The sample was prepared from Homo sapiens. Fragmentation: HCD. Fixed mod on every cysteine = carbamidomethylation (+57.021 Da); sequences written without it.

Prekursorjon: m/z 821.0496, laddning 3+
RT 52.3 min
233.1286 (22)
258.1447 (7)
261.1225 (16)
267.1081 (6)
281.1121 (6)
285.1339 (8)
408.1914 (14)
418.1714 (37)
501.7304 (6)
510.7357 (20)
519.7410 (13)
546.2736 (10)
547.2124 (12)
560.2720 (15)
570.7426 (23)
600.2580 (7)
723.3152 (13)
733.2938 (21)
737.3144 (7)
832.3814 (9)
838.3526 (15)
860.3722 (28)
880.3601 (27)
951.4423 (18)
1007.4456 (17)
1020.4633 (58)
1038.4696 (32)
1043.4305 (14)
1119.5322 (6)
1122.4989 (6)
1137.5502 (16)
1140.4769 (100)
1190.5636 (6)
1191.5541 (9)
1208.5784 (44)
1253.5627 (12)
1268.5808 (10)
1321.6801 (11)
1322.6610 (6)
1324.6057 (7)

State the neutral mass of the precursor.
Take the m/z, subtract 1.00728, multiply what remains by 3, and you get 2460.127 Da.

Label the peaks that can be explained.
internal PY-CO	233.1286
internal SVA	258.1447
internal PY	261.1225
internal EH	267.1081
y2	281.1121
internal HF	285.1339
internal PYF	408.1914
y3	418.1714
b9-H2O²⁺	510.7357
b9²⁺	519.7410
y4	547.2124
b10-H2O²⁺	560.2720
y8²⁺	570.7426
internal FWEH	600.2580
internal PYFWE	723.3152
y5	733.2938
b6	737.3144
b7	838.3526
internal PYFWEH	860.3722
y6	880.3601
b8	951.4423
b9-H2O	1020.4633
b9	1038.4696
y7	1043.4305
b10-H2O	1119.5322
b10	1137.5502
y8	1140.4769
b11-H2O	1190.5636
b11-NH3	1191.5541
b11	1208.5784
y9	1253.5627
b12	1321.6801
y10	1324.6057

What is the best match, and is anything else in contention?
KYSNEDTLSVALPYFWEHFD (confident, 99%)

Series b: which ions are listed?
b6, b7, b8, b9, b10, b11 and b12.

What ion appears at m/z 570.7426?
The ion y8²⁺ gives the peak at m/z 570.7426; it corresponds to the last 8 residues (PYFWEHFD), charge 2+.